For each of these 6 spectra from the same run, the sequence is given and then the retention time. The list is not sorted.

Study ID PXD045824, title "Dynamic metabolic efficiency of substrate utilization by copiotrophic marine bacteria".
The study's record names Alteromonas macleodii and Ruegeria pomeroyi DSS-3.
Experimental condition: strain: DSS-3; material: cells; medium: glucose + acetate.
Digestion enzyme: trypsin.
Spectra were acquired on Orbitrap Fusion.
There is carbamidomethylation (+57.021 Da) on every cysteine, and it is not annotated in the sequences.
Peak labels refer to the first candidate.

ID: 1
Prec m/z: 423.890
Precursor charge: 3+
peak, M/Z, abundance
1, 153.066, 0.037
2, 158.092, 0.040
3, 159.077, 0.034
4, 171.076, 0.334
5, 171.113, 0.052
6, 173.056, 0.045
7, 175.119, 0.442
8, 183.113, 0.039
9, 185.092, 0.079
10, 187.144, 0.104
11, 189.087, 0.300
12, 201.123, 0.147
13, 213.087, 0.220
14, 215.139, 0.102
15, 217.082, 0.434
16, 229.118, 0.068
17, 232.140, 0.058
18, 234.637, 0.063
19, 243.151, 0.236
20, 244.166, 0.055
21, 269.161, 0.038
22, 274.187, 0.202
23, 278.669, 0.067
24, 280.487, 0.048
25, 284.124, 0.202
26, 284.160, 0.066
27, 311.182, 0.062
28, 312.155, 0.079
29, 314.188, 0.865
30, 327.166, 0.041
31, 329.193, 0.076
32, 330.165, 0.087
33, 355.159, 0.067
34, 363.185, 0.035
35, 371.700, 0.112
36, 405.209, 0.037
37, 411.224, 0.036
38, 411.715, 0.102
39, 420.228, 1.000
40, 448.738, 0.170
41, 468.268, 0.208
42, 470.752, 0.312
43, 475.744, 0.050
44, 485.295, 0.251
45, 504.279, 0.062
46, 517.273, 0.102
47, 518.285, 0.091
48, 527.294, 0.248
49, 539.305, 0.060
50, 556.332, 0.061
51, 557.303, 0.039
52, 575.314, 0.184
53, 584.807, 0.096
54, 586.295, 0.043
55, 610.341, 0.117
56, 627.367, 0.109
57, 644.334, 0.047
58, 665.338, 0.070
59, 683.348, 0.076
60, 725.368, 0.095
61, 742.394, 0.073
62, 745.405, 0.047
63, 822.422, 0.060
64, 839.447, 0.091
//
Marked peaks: 175.119 y1; 485.295 y4; 243.151 y4^2; 556.332 y5; 278.669 y5^2; 627.367 y6; 314.188 y6^2; 742.394 y7; 371.700 y7^2; 839.447 y8; 420.228 y8^2; 470.752 y9^2; 527.294 y10^2; 584.807 y11^2; 217.082 b2; 330.165 b3; 158.092 y1-NH3; 468.268 y4-NH3; 234.637 y4-NH3^2; 539.305 y5-NH3; 610.341 y6-NH3; 725.368 y7-NH3; 363.185 y7-NH3^2; 822.422 y8-NH3; 411.224 y8-H2O^2; 411.715 y8-NH3^2; 518.285 y10-H2O^2; 312.155 b3-H2O; 189.087 a2; 185.092 internal PD-CO; 187.144 internal LT-CO; 201.123 internal DL-CO; 213.087 internal PD; 215.139 internal LT; 229.118 internal DL; 284.124 internal PDA; 311.182 internal PGR; 355.159 internal PDAA
Call: TDLTPDAAPGRR
Certainty: 99%
Retention time: 40.3 min

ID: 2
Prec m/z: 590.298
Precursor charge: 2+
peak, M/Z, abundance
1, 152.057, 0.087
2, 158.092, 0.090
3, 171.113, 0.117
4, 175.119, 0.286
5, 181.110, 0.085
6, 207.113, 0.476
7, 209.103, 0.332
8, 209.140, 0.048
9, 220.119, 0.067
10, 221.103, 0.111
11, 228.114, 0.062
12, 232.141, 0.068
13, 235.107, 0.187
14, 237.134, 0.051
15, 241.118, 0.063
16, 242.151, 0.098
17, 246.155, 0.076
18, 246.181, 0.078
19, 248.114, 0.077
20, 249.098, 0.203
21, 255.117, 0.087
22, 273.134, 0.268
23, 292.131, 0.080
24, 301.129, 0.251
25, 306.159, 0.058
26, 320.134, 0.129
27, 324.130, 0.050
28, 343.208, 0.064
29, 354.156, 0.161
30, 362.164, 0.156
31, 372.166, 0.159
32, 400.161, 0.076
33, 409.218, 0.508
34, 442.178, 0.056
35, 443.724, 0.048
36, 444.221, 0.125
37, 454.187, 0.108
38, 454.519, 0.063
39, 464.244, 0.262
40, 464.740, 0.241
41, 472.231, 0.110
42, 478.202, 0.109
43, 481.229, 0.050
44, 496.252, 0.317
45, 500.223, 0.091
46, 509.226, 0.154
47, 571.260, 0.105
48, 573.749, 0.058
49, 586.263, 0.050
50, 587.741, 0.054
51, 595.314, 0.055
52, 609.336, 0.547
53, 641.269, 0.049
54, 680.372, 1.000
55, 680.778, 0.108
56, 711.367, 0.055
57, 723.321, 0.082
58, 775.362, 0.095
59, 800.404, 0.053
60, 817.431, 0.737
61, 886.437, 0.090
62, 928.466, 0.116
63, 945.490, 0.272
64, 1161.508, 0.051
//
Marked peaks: 175.119 y1; 246.155 y2; 409.218 y3; 496.252 y4; 609.336 y5; 680.372 y6; 817.431 y7; 945.490 y8; 235.107 b2; 500.223 b4; 571.260 b5; 158.092 y1-NH3; 800.404 y7-NH3; 928.466 y8-NH3; 464.244 y8-H2O^2; 464.740 y8-NH3^2; 207.113 a2; 472.231 a4; 181.110 internal HA-CO; 209.103 internal HA; 292.131 internal YQ
Call: AYQHALSYAR
Certainty: 99%
Retention time: 44.3 min

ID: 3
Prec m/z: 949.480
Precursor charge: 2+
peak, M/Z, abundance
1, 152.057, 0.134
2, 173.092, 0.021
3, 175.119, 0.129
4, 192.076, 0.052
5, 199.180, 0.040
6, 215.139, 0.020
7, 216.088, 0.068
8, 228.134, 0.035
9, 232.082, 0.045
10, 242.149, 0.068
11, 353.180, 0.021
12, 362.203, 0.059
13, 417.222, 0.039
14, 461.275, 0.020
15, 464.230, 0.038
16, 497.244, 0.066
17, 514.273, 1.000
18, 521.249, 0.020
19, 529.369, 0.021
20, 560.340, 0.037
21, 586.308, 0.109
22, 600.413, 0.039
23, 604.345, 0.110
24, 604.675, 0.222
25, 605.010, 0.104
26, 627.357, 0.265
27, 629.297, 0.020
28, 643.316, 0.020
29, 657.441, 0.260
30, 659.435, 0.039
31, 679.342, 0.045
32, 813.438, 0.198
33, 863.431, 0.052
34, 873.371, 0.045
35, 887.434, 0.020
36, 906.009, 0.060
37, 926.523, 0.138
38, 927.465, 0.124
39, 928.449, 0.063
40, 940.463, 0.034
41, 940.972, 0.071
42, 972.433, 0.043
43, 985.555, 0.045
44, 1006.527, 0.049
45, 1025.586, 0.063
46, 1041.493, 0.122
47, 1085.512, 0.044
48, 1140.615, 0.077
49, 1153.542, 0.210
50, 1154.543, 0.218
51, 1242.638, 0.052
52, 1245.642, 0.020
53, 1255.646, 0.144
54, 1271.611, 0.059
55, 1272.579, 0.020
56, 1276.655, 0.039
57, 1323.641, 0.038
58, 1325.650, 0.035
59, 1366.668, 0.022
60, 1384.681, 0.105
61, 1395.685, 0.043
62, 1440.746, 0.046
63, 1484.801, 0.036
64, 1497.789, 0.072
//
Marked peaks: 175.119 y1; 417.222 y4; 514.273 y5; 627.357 y6; 813.438 y7; 926.523 y8; 1025.586 y9; 1140.615 y10; 1255.646 y11; 1440.746 y13; 1497.789 y14; 863.431 y16^2; 173.092 b2; 643.316 b7; 873.371 b9; 972.433 b10; 1085.512 b11; 1271.611 b12; 1384.681 b13; 497.244 y5-NH3; 1366.668 b13-H2O; 940.463 p-H2O^2; 940.972 p-NH3^2
Call: TANNGGKDDVLWIPGANR
Certainty: 99%
Retention time: 81.5 min

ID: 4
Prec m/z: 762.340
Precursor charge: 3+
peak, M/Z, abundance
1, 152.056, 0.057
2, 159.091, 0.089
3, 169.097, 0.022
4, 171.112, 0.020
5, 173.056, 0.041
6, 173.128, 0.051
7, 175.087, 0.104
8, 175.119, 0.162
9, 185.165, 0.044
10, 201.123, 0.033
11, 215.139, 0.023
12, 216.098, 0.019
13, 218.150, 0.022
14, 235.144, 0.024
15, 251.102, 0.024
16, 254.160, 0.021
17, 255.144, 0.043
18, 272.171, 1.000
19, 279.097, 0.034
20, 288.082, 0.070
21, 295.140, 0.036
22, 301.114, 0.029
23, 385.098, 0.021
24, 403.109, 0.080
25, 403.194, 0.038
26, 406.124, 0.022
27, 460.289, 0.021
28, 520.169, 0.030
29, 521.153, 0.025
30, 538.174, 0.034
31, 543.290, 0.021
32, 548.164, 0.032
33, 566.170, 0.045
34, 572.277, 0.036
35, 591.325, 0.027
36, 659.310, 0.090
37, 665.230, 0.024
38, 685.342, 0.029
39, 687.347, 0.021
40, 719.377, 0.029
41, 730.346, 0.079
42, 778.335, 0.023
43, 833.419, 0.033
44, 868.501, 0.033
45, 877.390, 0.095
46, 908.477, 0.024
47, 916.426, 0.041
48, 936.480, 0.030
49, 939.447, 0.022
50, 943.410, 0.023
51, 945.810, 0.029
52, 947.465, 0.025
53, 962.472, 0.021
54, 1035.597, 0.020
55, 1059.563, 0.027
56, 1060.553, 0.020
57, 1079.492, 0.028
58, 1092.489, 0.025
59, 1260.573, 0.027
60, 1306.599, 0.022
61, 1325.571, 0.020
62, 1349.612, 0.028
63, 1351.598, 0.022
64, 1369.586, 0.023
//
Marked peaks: 175.119 y1; 272.171 y2; 572.277 y6; 659.310 y7; 730.346 y8; 916.426 y9; 1079.492 y10; 173.056 b2; 288.082 b3; 403.109 b4; 566.170 b5; 1369.586 b12; 254.160 y2-H2O; 255.144 y2-NH3; 385.098 b4-H2O; 548.164 b5-H2O; 538.174 a5; 216.098 internal ASG; 251.102 internal DY-CO; 279.097 internal DY; 301.114 internal NGE; 159.091 immonium W
Call: DGDDYVLNGEKYWASGAGDPR
Certainty: 99%
Retention time: 95.0 min

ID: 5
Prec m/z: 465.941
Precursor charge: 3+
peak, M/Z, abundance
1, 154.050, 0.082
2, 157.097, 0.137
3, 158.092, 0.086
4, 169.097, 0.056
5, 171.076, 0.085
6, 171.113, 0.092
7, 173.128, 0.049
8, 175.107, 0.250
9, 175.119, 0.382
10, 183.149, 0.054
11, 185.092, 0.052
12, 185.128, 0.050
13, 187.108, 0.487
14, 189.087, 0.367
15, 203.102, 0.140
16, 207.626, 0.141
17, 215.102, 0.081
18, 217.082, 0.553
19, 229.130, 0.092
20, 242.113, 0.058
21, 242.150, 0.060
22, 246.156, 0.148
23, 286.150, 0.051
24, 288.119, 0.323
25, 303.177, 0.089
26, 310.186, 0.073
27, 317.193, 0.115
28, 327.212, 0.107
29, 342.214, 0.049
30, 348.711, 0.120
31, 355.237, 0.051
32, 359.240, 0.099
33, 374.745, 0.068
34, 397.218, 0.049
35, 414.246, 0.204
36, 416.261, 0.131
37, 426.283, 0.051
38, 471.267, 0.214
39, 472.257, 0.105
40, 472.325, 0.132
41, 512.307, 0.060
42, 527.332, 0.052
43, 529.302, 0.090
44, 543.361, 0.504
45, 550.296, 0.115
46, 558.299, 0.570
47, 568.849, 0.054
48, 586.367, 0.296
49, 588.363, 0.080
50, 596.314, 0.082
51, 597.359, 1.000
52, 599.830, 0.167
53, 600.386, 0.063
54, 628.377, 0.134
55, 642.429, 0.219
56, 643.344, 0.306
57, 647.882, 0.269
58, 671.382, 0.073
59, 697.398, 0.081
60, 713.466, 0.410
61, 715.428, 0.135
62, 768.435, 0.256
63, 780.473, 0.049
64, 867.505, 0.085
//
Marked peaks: 175.119 y1; 246.156 y2; 317.193 y3; 414.246 y4; 207.626 y4^2; 471.267 y5; 558.299 y6; 671.382 y7; 768.435 y8; 867.505 y9; 512.307 y10^2; 568.849 y11^2; 597.359 y12^2; 647.882 y13^2; 203.102 b2; 628.377 b6; 158.092 y1-NH3; 229.130 y2-NH3; 397.218 y4-NH3; 185.092 b2-H2O; 242.113 b3-H2O; 175.107 a2; 600.386 a6; 169.097 internal PA; 171.113 internal GI; 327.212 internal GIR; 426.283 internal GIRV
Call: TTGIRVPLSGPAAR
Certainty: 99%
Retention time: 63.1 min

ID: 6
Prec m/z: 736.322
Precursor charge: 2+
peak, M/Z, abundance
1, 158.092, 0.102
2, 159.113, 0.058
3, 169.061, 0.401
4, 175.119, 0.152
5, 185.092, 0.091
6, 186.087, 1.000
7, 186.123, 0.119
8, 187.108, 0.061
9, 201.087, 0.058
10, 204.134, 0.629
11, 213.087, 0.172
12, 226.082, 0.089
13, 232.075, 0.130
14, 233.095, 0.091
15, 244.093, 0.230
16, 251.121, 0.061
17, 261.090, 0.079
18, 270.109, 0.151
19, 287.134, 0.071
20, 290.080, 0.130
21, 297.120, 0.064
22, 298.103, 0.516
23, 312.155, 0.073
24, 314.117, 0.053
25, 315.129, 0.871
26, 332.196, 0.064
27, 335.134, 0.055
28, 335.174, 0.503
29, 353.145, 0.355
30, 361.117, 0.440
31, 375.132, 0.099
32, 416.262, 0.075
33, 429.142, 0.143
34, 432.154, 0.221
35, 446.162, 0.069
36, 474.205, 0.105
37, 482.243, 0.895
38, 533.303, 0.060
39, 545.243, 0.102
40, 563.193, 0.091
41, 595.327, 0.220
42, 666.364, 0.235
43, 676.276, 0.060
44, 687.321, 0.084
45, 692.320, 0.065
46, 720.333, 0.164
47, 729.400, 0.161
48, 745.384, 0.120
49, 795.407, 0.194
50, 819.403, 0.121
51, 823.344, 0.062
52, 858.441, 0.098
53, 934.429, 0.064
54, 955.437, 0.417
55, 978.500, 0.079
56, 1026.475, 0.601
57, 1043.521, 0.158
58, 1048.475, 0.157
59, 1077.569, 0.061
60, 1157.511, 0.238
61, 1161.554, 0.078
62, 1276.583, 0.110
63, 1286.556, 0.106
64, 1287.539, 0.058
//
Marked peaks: 204.134 y2; 335.174 y3; 482.243 y4; 595.327 y5; 666.364 y6; 795.407 y7; 955.437 y8; 1026.475 y9; 1157.511 y10; 1286.556 y11; 186.087 b2; 315.129 b3; 186.123 y2-H2O; 187.108 y2-NH3; 169.061 b2-NH3; 297.120 b3-H2O; 298.103 b3-NH3; 429.142 b4-NH3; 158.092 a2; 287.134 a3; 201.087 internal EA; 226.082 internal NE-H2O; 232.075 internal AC; 233.095 internal EM-CO; 244.093 internal NE; 261.090 internal EM; 290.080 internal CE; 332.196 internal AIF; 361.117 internal ACE; 375.132 internal NEM; 432.154 internal ACEA; 474.205 internal CEAI
Call: ANEMACEAIFMGK
Certainty: 99%
Probably mixed in: VPDINDVGLMEDR/2 at m/z 736.86, with 175.119 y1; 312.155 b3; 720.333 y6; 819.403 y7; 934.429 y8; 1048.475 y9; 1161.554 y10; 1276.583 y11
Retention time: 88.9 min